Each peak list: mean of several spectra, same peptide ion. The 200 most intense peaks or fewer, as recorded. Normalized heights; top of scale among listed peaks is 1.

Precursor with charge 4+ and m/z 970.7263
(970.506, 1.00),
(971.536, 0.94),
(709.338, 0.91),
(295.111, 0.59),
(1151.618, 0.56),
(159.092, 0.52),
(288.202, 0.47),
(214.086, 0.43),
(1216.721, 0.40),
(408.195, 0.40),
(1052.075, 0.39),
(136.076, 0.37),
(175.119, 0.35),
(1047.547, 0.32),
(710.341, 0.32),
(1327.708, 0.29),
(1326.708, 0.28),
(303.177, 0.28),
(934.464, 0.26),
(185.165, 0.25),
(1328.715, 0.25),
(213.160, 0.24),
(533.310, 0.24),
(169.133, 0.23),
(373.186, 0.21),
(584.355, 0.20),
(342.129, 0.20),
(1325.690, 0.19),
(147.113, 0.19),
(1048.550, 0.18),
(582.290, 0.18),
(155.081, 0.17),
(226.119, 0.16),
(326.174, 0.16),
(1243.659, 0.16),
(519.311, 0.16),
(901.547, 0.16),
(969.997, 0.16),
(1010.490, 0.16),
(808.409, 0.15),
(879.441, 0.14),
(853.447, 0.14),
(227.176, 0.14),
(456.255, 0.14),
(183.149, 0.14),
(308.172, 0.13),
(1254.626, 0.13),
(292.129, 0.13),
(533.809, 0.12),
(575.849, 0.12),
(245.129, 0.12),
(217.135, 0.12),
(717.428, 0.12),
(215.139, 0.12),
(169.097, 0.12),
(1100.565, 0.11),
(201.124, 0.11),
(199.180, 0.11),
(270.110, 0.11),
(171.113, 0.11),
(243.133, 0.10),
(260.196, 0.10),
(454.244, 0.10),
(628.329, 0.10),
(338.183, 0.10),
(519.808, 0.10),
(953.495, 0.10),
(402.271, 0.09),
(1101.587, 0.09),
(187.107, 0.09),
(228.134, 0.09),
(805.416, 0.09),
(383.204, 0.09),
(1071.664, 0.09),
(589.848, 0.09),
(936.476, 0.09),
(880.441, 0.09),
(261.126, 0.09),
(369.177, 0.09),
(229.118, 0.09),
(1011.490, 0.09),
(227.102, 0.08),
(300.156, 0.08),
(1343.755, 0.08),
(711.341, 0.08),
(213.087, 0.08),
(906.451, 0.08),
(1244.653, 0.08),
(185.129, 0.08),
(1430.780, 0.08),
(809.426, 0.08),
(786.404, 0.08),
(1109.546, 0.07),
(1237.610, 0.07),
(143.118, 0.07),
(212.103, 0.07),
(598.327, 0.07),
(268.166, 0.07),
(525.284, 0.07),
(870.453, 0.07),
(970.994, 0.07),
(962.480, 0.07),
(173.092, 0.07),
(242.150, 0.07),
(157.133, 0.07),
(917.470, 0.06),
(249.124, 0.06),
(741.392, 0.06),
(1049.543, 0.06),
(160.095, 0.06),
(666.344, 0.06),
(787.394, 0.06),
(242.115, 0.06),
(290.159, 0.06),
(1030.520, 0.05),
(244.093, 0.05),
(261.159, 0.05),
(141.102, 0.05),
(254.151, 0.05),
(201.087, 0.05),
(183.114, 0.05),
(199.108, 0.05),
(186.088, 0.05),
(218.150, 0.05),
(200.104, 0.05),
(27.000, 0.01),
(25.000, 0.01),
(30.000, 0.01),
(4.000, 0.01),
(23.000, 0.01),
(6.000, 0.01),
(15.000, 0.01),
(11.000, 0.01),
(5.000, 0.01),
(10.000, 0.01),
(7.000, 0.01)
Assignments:
175.119: y1 +R
303.177: y2 +Q
709.338: y6
808.409: y7 +V
879.441: y8 +A
1010.490: y9 +M
1109.546: y10 +V
1237.610: y12 +GA
171.113: b2 +AV
308.172: b3 +H
805.416: b8
934.464: b9 +E
1047.547: b10 +I
1243.659: b12 +PV
917.470: b17²⁺
582.290: y11-NH3²⁺
290.159: b3-H2O
143.118: a2
228.134: int GAV
254.151: int VPG
268.166: int AVP
373.186: int AVMA
383.204: int PVW
454.244: int PVWA
525.284: int PVWAA
136.076: immonium Y
159.092: immonium W
160.095: immonium W+i
710.341: y6+i
711.341: y6+2i
809.426: y7+i
880.441: y8+i
1011.490: y9+i
1048.550: b10+i
1049.543: b10+2i
1244.653: b12+i
Putative peptide: AVHPLTGEEIPVWAAN(+0.98)FVLM(+15.99)EYGTGAVMAVPGHDQR (90%)
Modified residues: deamidation on N16 and oxidation on M20

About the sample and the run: The sample was prepared from Escherichia coli. Precursors were fragmented using HCD.